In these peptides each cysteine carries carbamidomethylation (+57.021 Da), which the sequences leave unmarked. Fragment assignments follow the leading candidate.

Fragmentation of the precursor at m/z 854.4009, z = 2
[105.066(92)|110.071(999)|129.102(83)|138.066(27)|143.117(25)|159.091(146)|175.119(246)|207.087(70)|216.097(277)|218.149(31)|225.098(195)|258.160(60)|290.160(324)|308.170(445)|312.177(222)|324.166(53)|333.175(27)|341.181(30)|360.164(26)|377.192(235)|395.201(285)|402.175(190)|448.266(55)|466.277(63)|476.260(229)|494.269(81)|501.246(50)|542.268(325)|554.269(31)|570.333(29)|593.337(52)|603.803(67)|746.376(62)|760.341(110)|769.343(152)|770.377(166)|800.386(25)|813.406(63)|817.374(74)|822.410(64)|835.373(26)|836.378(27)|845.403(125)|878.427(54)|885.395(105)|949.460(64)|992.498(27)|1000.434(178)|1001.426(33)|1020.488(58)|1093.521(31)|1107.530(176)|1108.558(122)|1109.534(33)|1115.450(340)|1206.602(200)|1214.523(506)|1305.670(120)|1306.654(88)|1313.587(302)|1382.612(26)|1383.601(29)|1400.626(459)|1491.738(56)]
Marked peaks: y1 +R (175.12) | y2 +H (312.18) | y4 +TE (542.27) | y6 +LD (770.38) | y7 +D (885.40) | y8 +D (1000.43) | y9 +D (1115.45) | y10 +V (1214.52) | y11 +V (1313.59) | y12 +S (1400.63) | y13²⁺ +H (769.34) | b3 +GLH (308.17) | b4 +S (395.20) | b5 +V (494.27) | b6 +V (593.34) | y12-H2O (1382.61) | y12-NH3 (1383.60) | y13-H2O²⁺ (760.34) | y14-NH3²⁺ (817.37) | b3-H2O (290.16) | b4-H2O (377.19) | b5-H2O (476.26) | a2 (143.12) | a5 (466.28) | precursor-H2O²⁺ (845.40) | int HS-H2O (207.09) | int HS (225.10) | int HSV (324.17) | imm. H (110.07)
Rank 1: GLHSVVDDDLDTEHR
Certainty: 99%
Chemical formula: C70H110N22O28 | Matched intensity: 72% | Backbone bonds with an ion: 11 of 14 | Protein match: Extracellular serine/threonine protein kinase FAM20C (FAM20C, Q8IXL6) | Organism: Homo sapiens | Observed mass: 1706.787 Da | Specificity: one end was not made by the enzyme | Order not shown by the fragments: G1-L2, L10-D11, T12-E13

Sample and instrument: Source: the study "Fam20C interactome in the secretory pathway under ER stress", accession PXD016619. The sample is from Homo sapiens. Sample conditions: strain: HepG2; material: cells; genotype: FLAG-tagged Fam20C overexpression; extract: anti-FLAG immunoprecipitation, in-gel digest. Digestion: trypsin. Measured on Q Exactive (HCD).